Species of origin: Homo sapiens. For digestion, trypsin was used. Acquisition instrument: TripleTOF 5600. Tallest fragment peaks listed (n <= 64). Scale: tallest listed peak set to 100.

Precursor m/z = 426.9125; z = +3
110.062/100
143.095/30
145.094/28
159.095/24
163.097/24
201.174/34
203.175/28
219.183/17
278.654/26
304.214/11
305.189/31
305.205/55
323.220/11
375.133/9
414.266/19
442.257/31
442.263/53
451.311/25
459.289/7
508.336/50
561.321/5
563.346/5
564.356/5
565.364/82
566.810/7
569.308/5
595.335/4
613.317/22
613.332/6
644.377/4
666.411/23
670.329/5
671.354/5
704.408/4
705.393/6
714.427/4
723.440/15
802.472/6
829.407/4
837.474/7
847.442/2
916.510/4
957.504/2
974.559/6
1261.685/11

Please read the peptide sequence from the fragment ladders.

The precursor ion (m/z 426.9125, charge 3+) has a neutral mass of 1277.716 Da.

y series, C-terminal residue first, counted from water plus a proton (19.018):
y1 451.311: +432.293 = K(+304.21)
y2 508.336: +57.025 = G
y3 565.364: +57.028 = G
y4 666.411: +101.047 = T
y5 723.440: +57.029 = G
y6 837.474: +114.034 = N
Difference between MH+ and the last y ion: 441.25 = H with the terminal +304.21

b series from the N-terminal end, starting value H+ (1.007):
b1 442.263: +441.256 = H with the terminal +304.21
b3 613.332: +171.069 = a gap that may be G + N (this step gives no order)

The matching sequence is [iTRAQ8plex]-HNGTGGK[iTRAQ8plex], which has a calculated mass of 1277.730 Da.

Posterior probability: 0.90
Fragment annotation:
b1	442.26
y1	451.31
y2	508.34
y3	565.36
b3-H2O	595.34
b3	613.33
y4	666.41
y5	723.44
y6	837.47